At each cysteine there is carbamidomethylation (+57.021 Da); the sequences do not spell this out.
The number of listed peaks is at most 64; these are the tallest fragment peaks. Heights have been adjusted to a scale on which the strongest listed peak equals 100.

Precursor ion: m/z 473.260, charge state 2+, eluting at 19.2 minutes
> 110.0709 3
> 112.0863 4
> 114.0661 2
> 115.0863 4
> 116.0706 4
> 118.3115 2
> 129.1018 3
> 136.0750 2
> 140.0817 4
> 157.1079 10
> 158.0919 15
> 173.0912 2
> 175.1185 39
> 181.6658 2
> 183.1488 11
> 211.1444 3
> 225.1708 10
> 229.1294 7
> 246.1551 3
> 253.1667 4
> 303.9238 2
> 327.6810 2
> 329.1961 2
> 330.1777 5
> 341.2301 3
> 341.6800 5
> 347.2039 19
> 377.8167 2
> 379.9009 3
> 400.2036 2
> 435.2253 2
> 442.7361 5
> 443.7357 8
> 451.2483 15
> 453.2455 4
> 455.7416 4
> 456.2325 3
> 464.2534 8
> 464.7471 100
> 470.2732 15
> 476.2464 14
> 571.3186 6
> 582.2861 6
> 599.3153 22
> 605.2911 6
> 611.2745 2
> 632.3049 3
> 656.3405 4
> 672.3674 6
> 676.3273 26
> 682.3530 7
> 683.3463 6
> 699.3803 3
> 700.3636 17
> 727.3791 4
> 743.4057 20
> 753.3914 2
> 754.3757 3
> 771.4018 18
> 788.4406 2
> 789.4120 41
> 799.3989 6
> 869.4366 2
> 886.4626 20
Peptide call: RIAEETAR
P(correct): 99%
Modified residues: none
Calculated mass: 944.5039 Da
Matched intensity: 75%
Protein match: Elongation factor Ts (tsf, P9WNM1)
Fragment matches:
ion	m/z
immonium R-NH3	112.0863
y1-H2O	157.1079
y1-NH3	158.0919
TA internal	173.0912
y1	175.1185
y2-NH3	229.1294
y2	246.1551
b2-NH3	253.1667
y3-H2O	329.1961
y3-NH3	330.1777
b3	341.2301
b6-H2O++	341.6800
y3	347.2039
b4-NH3	453.2455
precursor-H2O++	464.2534
precursor-NH3++	464.7471
b4	470.2732
y4	476.2464
a5	571.3186
b5-NH3	582.2861
b5	599.3153
y5	605.2911
a6	672.3674
y6	676.3273
b6-H2O	682.3530
b6	700.3636
a7	743.4057
b7-H2O	753.3914
b7-NH3	754.3757
b7	771.4018
y7	789.4120

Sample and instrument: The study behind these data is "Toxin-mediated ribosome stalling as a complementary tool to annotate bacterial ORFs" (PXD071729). Species sampled: Mycobacterium tuberculosis H37Rv. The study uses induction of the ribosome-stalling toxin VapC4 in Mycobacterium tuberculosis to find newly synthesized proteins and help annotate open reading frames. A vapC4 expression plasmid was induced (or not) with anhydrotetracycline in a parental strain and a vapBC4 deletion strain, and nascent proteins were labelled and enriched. Proteolytic enzyme: trypsin. Data acquired on Orbitrap Eclipse.